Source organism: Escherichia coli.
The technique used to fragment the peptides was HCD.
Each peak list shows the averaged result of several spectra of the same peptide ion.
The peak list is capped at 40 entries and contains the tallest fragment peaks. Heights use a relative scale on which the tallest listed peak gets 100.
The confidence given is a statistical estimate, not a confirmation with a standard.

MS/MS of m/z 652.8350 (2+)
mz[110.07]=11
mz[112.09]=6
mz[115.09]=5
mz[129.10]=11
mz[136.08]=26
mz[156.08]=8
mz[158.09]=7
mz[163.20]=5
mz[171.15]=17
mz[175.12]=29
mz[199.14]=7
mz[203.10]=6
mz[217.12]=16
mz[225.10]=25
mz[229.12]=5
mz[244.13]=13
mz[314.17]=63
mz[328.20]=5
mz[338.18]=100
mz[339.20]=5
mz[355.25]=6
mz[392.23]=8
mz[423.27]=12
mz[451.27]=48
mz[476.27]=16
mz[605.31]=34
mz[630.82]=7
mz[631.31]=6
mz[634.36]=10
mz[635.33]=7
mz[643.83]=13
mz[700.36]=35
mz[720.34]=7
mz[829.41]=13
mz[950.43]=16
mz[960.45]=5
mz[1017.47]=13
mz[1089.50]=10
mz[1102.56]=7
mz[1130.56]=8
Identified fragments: {"y1": 175.12, "y4": 476.27, "y5": 605.31, "y6": 720.34, "y8": 950.43, "b2": 199.14, "b3": 355.25, "b6": 700.36, "b7": 829.41, "b8": 960.45, "b9": 1017.47, "b10": 1130.56, "y1-NH3": 158.09, "y3-NH3": 328.20, "y9-NH3": 1089.50, "a2": 171.15, "a10": 1102.56, "p-H2O^2": 643.83, "immonium R-NH3": 112.09}
Possible peptides:
* VVRTEDEMGLR (firm, 99%)
Explained intensity: 39% | Bonds covered: 8 of 10 | Source protein: tRNA-2-methylthio-N(6)-dimethylallyladenosine synthase (miaB, P0AEI1) | Species: Escherichia coli